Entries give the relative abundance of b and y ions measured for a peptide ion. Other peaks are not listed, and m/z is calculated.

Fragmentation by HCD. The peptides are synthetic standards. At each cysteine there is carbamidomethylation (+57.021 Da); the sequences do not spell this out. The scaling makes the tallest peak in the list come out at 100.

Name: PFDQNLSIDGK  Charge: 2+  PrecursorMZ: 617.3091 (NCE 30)
{147.113, 55%} = y1,
{204.134, 70%} = y2,
{245.128, 42%} = b2,
{319.161, 46%} = y3,
{360.155, 27%} = b3,
{432.245, 11%} = y4,
{488.214, 8%} = b4,
{519.277, 47%} = y5,
{602.257, 11%} = b5,
{632.361, 20%} = y6,
{715.341, 18%} = b6,
{746.404, 23%} = y7,
{802.373, 11%} = b7,
{874.463, 18%} = y8,
{989.490, 100%} = y9,
{1030.484, 13%} = b9,
{1136.558, 49%} = y10

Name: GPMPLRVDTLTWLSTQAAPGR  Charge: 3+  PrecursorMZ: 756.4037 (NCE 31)
{155.081, 15%} = b2,
{175.119, 13%} = y1,
{232.140, 4%} = y2,
{286.122, 4%} = b3,
{300.167, 5%} = y6 2+,
{329.193, 76%} = y3,
{350.690, 3%} = y7 2+,
{400.230, 47%} = y4,
{471.267, 59%} = y5,
{484.255, 4%} = b9 2+,
{540.797, 3%} = b10 2+,
{591.321, 8%} = b11 2+,
{599.326, 25%} = y6,
{652.360, 6%} = b6,
{684.361, 8%} = b12 2+,
{700.374, 29%} = y7,
{701.378, 14%} = y13 2+,
{784.419, 3%} = b14 2+,
{787.406, 100%} = y8,
{866.455, 10%} = b8,
{898.972, 8%} = b16 2+,
{900.490, 24%} = y9,
{967.503, 7%} = b9,
{1080.587, 8%} = b10,
{1086.569, 9%} = y10,
{1181.635, 21%} = b11,
{1187.617, 5%} = y11,
{1367.714, 8%} = b12,
{1480.798, 3%} = b13

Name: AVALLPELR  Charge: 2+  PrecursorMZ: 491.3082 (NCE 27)
{171.113, 43%} = b2,
{175.119, 3%} = y1,
{242.150, 38%} = b3,
{257.653, 4%} = y4 2+,
{288.203, 9%} = y2,
{314.195, 6%} = y5 2+,
{355.234, 25%} = b4,
{406.255, 1%} = y7 2+,
{417.246, 1%} = y3,
{468.318, 5%} = b5,
{514.298, 100%} = y4,
{627.382, 51%} = y5,
{740.466, 35%} = y6,
{811.504, 98%} = y7

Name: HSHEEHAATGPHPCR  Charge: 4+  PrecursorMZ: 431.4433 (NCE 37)
{175.119, 22%} = y1,
{216.605, 9%} = y3 2+,
{225.098, 27%} = b2,
{285.134, 9%} = y4 2+,
{310.625, 4%} = b5 2+,
{333.661, 4%} = y5 2+,
{335.150, 15%} = y2,
{362.171, 4%} = y6 2+,
{379.154, 28%} = b6 2+,
{412.695, 5%} = y7 2+,
{414.673, 22%} = b7 2+,
{432.202, 100%} = y3,
{448.214, 3%} = y8 2+,
{450.191, 9%} = b8 2+,
{483.732, 4%} = y9 2+,
{491.200, 4%} = b4,
{529.226, 8%} = b10 2+,
{552.262, 3%} = y10 2+,
{569.261, 13%} = y4,
{620.242, 13%} = b5,
{666.314, 9%} = y5,
{723.336, 12%} = y6,
{824.383, 12%} = y7,
{895.420, 8%} = y8,
{966.457, 3%} = y9

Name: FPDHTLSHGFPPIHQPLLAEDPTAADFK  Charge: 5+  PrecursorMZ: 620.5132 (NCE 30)
{147.113, 26%} = y1,
{245.128, 4%} = b2,
{294.181, 100%} = y2,
{360.155, 5%} = b3,
{375.195, 67%} = y7 2+,
{409.208, 18%} = y3,
{468.222, 16%} = b8 2+,
{480.245, 34%} = y4,
{496.733, 51%} = b9 2+,
{497.230, 23%} = y9 2+,
{528.597, 20%} = b14 3+,
{551.282, 62%} = y5,
{570.267, 56%} = b10 2+,
{571.283, 87%} = b15 3+,
{603.634, 18%} = b16 3+,
{618.793, 17%} = b11 2+,
{641.328, 84%} = b17 3+,
{652.330, 47%} = y6,
{667.320, 5%} = b12 2+,
{679.023, 36%} = b18 3+,
{702.702, 21%} = b19 3+,
{703.033, 17%} = y19 3+,
{723.862, 7%} = b13 2+,
{745.716, 7%} = b20 3+,
{749.383, 66%} = y7,
{784.059, 20%} = b21 3+,
{792.391, 28%} = b14 2+,
{856.421, 42%} = b15 2+,
{864.410, 13%} = y8,
{961.489, 28%} = b17 2+,
{992.458, 6%} = b9,
{993.452, 7%} = y9,
{1018.031, 13%} = b18 2+,
{1053.550, 12%} = b19 2+,
{1054.047, 15%} = y19 2+,
{1139.527, 25%} = b10

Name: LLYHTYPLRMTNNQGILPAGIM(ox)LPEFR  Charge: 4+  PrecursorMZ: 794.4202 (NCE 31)
{175.119, 8%} = y1,
{226.119, 30%} = y3 2+,
{227.175, 5%} = b2,
{274.645, 9%} = y4 2+,
{322.187, 22%} = y2,
{404.705, 3%} = y6 2+,
{444.734, 2%} = b7 2+,
{451.230, 2%} = y3,
{461.247, 1%} = y7 2+,
{525.276, 2%} = y9 2+,
{527.298, 8%} = b4,
{539.945, 7%} = b13 3+,
{548.283, 82%} = y4,
{573.802, 55%} = y10 2+,
{579.327, 1%} = b9 2+,
{582.631, 1%} = b14 3+,
{601.638, 15%} = b15 3+,
{628.345, 13%} = b5,
{630.344, 14%} = y11 2+,
{661.367, 37%} = y5,
{695.371, 2%} = b11 2+,
{752.392, 7%} = b12 2+,
{791.409, 13%} = b6,
{795.424, 12%} = y21 3+,
{808.402, 36%} = y6,
{809.414, 26%} = b13 2+,
{873.443, 12%} = b14 2+,
{888.461, 7%} = b7,
{901.954, 100%} = b15 2+,
{921.486, 10%} = y7,
{943.993, 2%} = y17 2+,
{958.496, 63%} = b16 2+,
{978.508, 23%} = y8,
{1001.545, 7%} = b8,
{1015.038, 38%} = b17 2+,
{1049.545, 12%} = y9,
{1099.083, 2%} = b19 2+,
{1127.594, 10%} = b20 2+,
{1146.598, 53%} = y10,
{1192.632, 2%} = y21 2+,
{1259.682, 2%} = y11,
{1389.735, 4%} = b11

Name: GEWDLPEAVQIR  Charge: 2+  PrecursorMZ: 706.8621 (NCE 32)
{175.119, 4%} = y1,
{187.071, 5%} = b2,
{288.203, 1%} = y2,
{373.151, 3%} = b3,
{406.735, 5%} = y7 2+,
{416.262, 3%} = y3,
{463.277, 1%} = y8 2+,
{488.178, 9%} = b4,
{515.330, 3%} = y4,
{586.367, 7%} = y5,
{601.262, 5%} = b5,
{715.410, 4%} = y6,
{812.462, 100%} = y7,
{925.547, 10%} = y8,
{997.463, 1%} = b9,
{1040.573, 11%} = y9,
{1226.653, 2%} = y10

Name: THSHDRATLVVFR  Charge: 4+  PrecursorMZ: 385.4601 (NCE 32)
{175.119, 86%} = y1,
{239.114, 41%} = b2,
{302.811, 2%} = b8 3+,
{322.187, 78%} = y2,
{326.146, 7%} = b3,
{367.670, 3%} = b6 2+,
{403.189, 17%} = b7 2+,
{421.256, 100%} = y3,
{453.712, 51%} = b8 2+,
{510.254, 21%} = b9 2+,
{520.324, 12%} = y4,
{906.418, 8%} = b8,
{1019.502, 3%} = b9

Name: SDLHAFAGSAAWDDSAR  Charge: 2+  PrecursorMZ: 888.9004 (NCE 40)
{175.119, 100%} = y1,
{203.066, 7%} = b2,
{246.156, 8%} = y2,
{333.188, 65%} = y3,
{448.215, 45%} = y4,
{453.209, 48%} = b4,
{479.225, 4%} = b10 2+,
{524.246, 29%} = b5,
{563.242, 5%} = y5,
{671.315, 7%} = b6,
{749.321, 5%} = y6,
{820.358, 8%} = y7,
{891.396, 6%} = y8,
{1035.449, 22%} = y10,
{1106.486, 29%} = y11,
{1253.555, 33%} = y12,
{1324.592, 30%} = y13

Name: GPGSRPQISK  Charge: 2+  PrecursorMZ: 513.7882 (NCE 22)
{147.113, 45%} = y1,
{155.081, 13%} = b2,
{234.145, 99%} = y2,
{347.229, 15%} = y3,
{397.219, 27%} = b8 2+,
{440.735, 39%} = b9 2+,
{455.236, 17%} = b5,
{485.277, 29%} = y9 2+,
{572.340, 12%} = y5,
{680.347, 36%} = b7,
{793.432, 100%} = b8,
{872.495, 15%} = y8,
{880.464, 88%} = b9